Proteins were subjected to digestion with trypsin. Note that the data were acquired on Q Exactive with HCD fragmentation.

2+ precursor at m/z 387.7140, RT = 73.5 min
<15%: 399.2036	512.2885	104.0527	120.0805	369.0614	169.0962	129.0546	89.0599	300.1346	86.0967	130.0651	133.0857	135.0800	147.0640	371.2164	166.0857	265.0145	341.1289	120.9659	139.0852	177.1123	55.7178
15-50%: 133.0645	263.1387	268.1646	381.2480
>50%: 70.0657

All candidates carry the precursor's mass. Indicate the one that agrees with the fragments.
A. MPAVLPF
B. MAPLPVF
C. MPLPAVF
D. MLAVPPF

A
The matched b and y ions number 5 for A, 2 for B, 1 for C and 3 for D.

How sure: 95%
Fragment annotation: 70.0657 (imm. P), 86.0967 (imm. L/I), 104.0527 (imm. M), 120.0805 (imm. F), 166.0857 (y1), 169.0962 (PA internal), 263.1387 (y2), 268.1646 (PAV internal), 300.1346 (b3), 381.2480 (PAVL internal), 399.2036 (b4), 512.2885 (b5)